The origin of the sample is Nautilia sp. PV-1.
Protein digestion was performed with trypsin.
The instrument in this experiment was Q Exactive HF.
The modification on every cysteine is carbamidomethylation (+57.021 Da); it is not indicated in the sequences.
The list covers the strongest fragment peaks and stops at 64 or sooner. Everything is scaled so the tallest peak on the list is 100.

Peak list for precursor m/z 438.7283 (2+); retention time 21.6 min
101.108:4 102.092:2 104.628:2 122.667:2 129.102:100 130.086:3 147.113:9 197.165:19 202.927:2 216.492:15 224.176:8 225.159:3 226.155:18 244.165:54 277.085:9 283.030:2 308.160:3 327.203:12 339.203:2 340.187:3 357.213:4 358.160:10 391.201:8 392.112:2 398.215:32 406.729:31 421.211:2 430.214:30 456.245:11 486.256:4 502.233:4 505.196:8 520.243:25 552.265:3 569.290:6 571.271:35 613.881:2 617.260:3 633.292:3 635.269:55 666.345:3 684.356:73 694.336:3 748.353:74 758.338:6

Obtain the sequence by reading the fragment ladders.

The precursor ion (m/z 438.7283, charge 2+) has a neutral mass of 875.442 Da.

y series, read from the C-terminus, starting from water plus a proton (19.018):
y1 147.113: +128.095 = K
y2 244.165: +97.052 = P
y3 391.201: +147.036 = M(+15.99)
y4 520.243: +129.042 = E
y5 635.269: +115.026 = D
y6 748.353: +113.084 = L/I
How far from the last y ion to MH+? 128.10 = K

Reading the b ions from the N-terminus, with a proton (1.007) as the start:
b? 357.213: +356.206 = unidentified residues
b? 486.256: +129.043 = E
b? 633.292: +147.036 = M(+15.99)
The whole peptide (MH+ - H2O) lies 225.15 above the last b ion, matching a gap, perhaps K + P

It matches KLDEM[+15.9949]PK, which is 875.442 Da by calculation. The mass differences alone cannot distinguish L from I.

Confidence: almost certain
Annotation: 101.108 (a1) | 129.102 (y1-H2O) | 130.086 (y1-NH3) | 147.113 (y1) | 224.176 (b2-H2O) | 225.159 (b2-NH3) | 226.155 (y2-H2O) | 244.165 (y2) | 277.085 (int EM[+15.9949]) | 327.203 (y3-CH4SO) | 339.203 (b3-H2O) | 340.187 (b3-NH3) | 357.213 (b3) | 358.160 (int LDE) | 391.201 (y3) | 392.112 (int DEM[+15.9949]) | 406.729 (precursor-CH4SO²⁺) | 430.214 (precursor-NH3²⁺) | 456.245 (y4-CH4SO) | 486.256 (b4) | 502.233 (y4-H2O) | 505.196 (int LDEM[+15.9949]) | 520.243 (y4) | 569.290 (b5-CH4SO) | 571.271 (y5-CH4SO) | 617.260 (y5-H2O) | 633.292 (b5) | 635.269 (y5) | 666.345 (b6-CH4SO) | 684.356 (y6-CH4SO) | 748.353 (y6)